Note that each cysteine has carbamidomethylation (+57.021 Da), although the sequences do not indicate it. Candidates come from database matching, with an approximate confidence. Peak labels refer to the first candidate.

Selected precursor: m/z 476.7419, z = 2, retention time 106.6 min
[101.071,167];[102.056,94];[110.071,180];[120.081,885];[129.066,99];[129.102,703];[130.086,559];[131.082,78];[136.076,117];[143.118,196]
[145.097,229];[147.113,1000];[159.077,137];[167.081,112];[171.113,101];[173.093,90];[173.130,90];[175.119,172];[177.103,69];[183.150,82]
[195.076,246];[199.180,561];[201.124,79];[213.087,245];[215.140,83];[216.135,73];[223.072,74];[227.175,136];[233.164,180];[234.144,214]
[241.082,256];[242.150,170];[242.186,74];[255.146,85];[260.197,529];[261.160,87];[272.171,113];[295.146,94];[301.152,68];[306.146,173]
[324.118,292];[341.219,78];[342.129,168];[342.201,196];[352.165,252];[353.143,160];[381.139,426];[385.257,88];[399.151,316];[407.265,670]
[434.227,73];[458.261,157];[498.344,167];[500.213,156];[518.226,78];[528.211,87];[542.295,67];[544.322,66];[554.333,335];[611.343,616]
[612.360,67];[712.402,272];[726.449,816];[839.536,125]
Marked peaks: 147.113 (y1); 260.197 (y2); 407.265 (y3); 554.333 (y4); 712.402 (y6); 241.082 (b2); 342.129 (b3); 399.151 (b4); 129.102 (y1-H2O); 130.086 (y1-NH3); 242.186 (y2-H2O); 223.072 (b2-H2O); 324.118 (b3-H2O); 381.139 (b4-H2O); 528.211 (b5-H2O); 213.087 (a2); 131.082 (int(TG-CO)); 159.077 (int(TG)); 233.164 (int(FL-CO)); 261.160 (int(FL)); 295.146 (int(FF)); 306.146 (int(TGF)); 352.165 (int(GFF)); 101.071 (immonium Q); 102.056 (immonium E); 120.081 (immonium F)
Matches:
- [Gln->pyro-Glu]-QETGFFLK	0.99
Mods: cyclisation to pyroglutamate on the N-terminus | Precursor error: -1.0 ppm | Matched intensity: 56% | Bond coverage: 6 of 7
Probable co-eluting peptide: IIDLIIPR/2 at m/z 476.81, with 175.119 (y1); 227.175 (b2); 272.171 (y2); 342.201 (b3); 385.257 (y3); 726.449 (y6); 839.536 (y7)

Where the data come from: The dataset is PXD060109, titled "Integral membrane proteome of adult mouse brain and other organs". This one is from Mus musculus. Protease: trypsin.